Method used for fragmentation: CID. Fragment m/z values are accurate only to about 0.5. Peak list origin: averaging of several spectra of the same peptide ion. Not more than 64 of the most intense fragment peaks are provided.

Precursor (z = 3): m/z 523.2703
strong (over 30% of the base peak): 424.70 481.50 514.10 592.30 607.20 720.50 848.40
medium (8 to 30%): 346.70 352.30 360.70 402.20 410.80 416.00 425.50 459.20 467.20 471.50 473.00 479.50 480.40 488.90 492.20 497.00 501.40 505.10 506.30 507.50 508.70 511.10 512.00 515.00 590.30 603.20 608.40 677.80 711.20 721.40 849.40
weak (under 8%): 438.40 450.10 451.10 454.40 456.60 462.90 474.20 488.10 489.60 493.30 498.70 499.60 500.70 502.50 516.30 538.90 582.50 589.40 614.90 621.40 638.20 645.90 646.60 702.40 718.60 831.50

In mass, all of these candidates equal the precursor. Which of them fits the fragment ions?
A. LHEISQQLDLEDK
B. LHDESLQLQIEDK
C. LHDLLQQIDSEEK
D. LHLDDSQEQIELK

The answer is C.

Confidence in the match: 99%
Ions assigned:
360.70 → y6^2 or b6^2
424.70 → y7^2 or b7^2
481.50 → b8^2
488.90 → y8^2
492.20 → y4
538.90 → b9^2
582.50 → b10^2
592.30 → b5
607.20 → y5
711.20 → b12^2
720.50 → b6 or y6
848.40 → y7 or b7